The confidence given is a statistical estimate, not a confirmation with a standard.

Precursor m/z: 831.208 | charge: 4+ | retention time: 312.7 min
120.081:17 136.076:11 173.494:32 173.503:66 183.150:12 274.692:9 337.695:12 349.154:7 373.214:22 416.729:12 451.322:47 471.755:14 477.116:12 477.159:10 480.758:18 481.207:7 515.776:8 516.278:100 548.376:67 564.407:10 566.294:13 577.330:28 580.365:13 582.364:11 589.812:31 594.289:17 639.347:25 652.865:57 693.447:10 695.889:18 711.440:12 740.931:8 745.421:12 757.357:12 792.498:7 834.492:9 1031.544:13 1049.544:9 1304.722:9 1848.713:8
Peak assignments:
mz,ion
451.322,y1
548.376,y2
274.692,y2^2
711.440,y3
1304.722,y9
652.865,y9^2
577.330,b3
745.421,b5
1031.544,b8
481.207,PPDGN internal
594.289,PPDGNL internal
120.081,immonium F
136.076,immonium Y
Leading candidate: (tmtpro)-SANPASQAFVLVDASAALPPDGNLYPK(tmtpro)
Match confidence: 90%
Modified residues: a TMTpro tag on the N-terminus and a TMTpro tag on K27
Intensity explained: 37%
Backbone bonds with an ion: 7 of 26
Species: Mus musculus
Residues whose order the peaks leave open: S1-N3, P4-A5, S6-A8, F9-L18, P19-L24

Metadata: Organism: Mus musculus. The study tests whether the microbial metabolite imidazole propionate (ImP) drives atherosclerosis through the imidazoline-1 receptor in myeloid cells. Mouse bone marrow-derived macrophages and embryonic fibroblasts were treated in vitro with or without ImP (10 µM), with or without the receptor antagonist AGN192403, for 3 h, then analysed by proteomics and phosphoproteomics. The protease here was trypsin. Acquired on Orbitrap Fusion with HCD.